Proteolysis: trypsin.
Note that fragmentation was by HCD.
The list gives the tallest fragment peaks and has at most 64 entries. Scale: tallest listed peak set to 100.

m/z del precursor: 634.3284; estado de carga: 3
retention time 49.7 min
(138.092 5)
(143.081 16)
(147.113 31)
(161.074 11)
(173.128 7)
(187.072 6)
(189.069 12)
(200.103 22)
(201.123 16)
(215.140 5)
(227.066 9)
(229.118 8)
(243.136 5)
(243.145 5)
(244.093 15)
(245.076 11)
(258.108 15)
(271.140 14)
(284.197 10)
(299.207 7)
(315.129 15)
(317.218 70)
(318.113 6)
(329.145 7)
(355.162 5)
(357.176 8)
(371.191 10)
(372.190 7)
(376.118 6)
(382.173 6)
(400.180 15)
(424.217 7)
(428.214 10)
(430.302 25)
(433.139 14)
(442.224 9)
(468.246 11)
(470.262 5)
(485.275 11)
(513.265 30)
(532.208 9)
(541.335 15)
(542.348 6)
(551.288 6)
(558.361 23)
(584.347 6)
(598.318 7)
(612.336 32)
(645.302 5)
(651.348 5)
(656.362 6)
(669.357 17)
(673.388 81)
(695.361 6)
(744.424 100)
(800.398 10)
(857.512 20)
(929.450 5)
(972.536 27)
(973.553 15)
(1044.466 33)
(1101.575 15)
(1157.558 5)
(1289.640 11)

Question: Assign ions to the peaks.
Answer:
b(2) 143.081
y(1) 147.113
internal GM-CO 161.074
internal AD 187.072
internal GM 189.069
b(3) 200.103
internal DL-CO 201.123
internal ED-H2O 227.066
internal DL 229.118
a(4) 243.145
internal DQ 244.093
internal ED 245.076
internal GAE 258.108
b(4) 271.140
internal IK(+42.01) 284.197
y(2)-H2O 299.207
internal ADQ 315.129
y(2) 317.218
internal GME 318.113
internal AGAE 329.145
internal DQI 357.176
internal GAEL 371.191
a(5) 372.190
internal MED 376.118
b(5)-H2O 382.173
b(5) 400.180
internal LADQ 428.214
y(3) 430.302
internal GMED 433.139
a(6) 485.275
b(6) 513.265
y(4)-NH3 541.335
y(9)++ 551.288
y(4) 558.361
b(7) 612.336
b(8)-H2O 651.348
y(5)-NH3 656.362
b(8) 669.357
y(5) 673.388
y(6) 744.424
b(9) 800.398
y(7) 857.512
y(8) 972.536
b(11) 1044.466
y(9) 1101.575
b(12) 1157.558
y(11) 1289.640

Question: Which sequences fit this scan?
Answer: AAGAELVGMEDLADQIK(+42.01)K
Reliability: 90%

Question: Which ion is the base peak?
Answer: m/z 744.424 is labelled y(6), which refers to the last 6 residues (ADQIKK), charge 1+.

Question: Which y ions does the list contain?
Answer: y1, y2, y3, y4, y5, y6, y7, y8, y9 and y11.

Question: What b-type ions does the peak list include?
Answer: b2, b3, b4, b5, b6, b7, b8, b9, b11 and b12.

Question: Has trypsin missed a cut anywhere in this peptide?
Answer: Count: 0.